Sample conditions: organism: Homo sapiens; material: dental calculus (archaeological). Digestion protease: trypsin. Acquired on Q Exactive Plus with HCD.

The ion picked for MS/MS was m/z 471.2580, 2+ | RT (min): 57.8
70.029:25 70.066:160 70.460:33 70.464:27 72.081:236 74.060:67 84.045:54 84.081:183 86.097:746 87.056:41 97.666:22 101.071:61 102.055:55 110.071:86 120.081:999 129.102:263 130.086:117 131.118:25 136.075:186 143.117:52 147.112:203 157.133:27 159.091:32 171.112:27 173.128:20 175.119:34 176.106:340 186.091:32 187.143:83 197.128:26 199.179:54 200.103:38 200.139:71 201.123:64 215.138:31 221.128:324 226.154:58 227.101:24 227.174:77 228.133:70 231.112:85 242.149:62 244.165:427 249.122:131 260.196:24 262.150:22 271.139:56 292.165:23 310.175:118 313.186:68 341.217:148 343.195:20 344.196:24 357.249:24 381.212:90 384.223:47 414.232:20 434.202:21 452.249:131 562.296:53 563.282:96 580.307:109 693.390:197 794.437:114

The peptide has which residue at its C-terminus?
Lysine, i.e. K.

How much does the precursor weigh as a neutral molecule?
940.501 Da, i.e. (m/z − 1.00728) × 2.

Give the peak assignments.
imm T 74.06 | imm Q-NH3 84.05 | imm K-NH3 84.08 | imm L/I 86.10 | imm Q 101.07 | imm F 120.08 | y1-H2O 129.10 | y1-NH3 130.09 | imm Y 136.08 | y1 147.11 | internal-TI-CO 187.14 | internal-TI-H2O 197.13 | internal-QA 200.10 | internal-TI 215.14 | a2 221.13 | b2-H2O 231.11 | internal-IQ 242.15 | b2 249.12 | internal-QAA 271.14 | y2-H2O 292.17 | y2 310.18 | internal-IQA 313.19 | internal-TIQ 343.20 | b3-H2O 344.20 | y3 381.21 | internal-IQAA 384.22 | internal-TIQA 414.23 | internal-QAAY 434.20 | y4 452.25 | y5-NH3 563.28 | y5 580.31 | y6 693.39 | y7 794.44

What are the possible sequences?
1. FTIQAAYK | high, 99%

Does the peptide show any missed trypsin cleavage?
Missed sites: 0.

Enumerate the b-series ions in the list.
b2.

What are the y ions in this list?
y1, y2, y3, y4, y5, y6 and y7.

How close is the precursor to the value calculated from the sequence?
By calculation the m/z is 471.2582, which means an error of -0.4 ppm.